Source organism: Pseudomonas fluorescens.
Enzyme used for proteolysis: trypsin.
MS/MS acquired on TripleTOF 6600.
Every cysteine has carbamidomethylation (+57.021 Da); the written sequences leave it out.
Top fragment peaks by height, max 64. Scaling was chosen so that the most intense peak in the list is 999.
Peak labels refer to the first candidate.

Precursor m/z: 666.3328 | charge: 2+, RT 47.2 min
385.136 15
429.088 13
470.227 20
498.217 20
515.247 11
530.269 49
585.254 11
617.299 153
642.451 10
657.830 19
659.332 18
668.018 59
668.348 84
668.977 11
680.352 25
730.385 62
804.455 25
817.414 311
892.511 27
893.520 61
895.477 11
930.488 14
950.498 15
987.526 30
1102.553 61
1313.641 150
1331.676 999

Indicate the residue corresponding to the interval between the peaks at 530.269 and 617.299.
The gap amounts to 87.030; the matching residue is serine (S) at residue mass 87.032.

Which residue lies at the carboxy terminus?
It is arginine (R).

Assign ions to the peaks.
y5 at 530.269, y6 +S at 617.299, y7 +L at 730.385, y8 +S at 817.414, y9 +I at 930.488, y10 +G at 987.526, y11 +D at 1102.553, b5 at 515.247, b4-NH3 at 385.136, b5-NH3 at 498.217, b6-NH3 at 585.254, precursor-NH3++ at 657.830

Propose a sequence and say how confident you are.
QTDGISLSGPSNR, probability 0.99

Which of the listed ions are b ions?
b5.